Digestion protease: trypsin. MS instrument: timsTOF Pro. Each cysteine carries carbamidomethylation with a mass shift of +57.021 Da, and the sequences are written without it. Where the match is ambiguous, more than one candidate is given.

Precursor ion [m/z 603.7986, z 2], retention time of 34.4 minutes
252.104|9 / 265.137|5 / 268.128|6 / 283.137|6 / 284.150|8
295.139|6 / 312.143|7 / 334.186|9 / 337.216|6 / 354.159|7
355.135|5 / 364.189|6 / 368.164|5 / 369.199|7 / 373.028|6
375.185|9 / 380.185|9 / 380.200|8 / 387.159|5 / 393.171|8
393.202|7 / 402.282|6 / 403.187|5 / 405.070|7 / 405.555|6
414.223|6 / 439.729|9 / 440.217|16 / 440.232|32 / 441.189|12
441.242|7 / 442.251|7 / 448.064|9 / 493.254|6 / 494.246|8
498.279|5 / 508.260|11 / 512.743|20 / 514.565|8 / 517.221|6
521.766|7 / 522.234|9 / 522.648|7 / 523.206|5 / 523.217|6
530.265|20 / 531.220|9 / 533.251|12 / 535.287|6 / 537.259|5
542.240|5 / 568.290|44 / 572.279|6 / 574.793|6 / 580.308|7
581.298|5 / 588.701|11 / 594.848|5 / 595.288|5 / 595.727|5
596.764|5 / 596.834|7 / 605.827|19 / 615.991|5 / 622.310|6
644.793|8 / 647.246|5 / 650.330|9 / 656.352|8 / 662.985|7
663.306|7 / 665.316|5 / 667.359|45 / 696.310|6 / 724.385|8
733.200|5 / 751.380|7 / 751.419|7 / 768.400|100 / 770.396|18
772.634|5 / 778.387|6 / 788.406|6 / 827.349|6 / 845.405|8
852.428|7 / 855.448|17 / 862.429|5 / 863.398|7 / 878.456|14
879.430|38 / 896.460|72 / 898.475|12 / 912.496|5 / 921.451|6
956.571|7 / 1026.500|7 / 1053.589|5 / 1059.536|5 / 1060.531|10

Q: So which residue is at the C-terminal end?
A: R, arginine.

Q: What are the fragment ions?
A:
m/z 768.400: y6
m/z 896.460: y7
m/z 667.359: y5
m/z 568.290: y4
m/z 879.430: y7-17
m/z 440.232: y3
m/z 530.265: y8^2
m/z 440.217: y7-17^2
m/z 878.456: y7-18
m/z 522.234: b4-18
m/z 650.330: y5-17
m/z 334.186: y5^2
m/z 439.729: y7-18^2
m/z 393.171: internal YQT
m/z 751.380: y6-17
m/z 283.137: a2
m/z 523.217: b4-17
m/z 595.288: parent-17^2
m/z 1059.536: y8

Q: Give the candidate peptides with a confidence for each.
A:
#1 FYQTVQQHR (99%)

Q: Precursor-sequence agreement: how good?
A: Error in ppm: -9.5 (calculated m/z 603.8044).

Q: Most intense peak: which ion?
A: Assignment for m/z 768.400: y6, i.e. the last 6 residues (TVQQHR), charge 1+.

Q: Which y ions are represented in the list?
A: y3, y4, y5, y6, y7 and y8.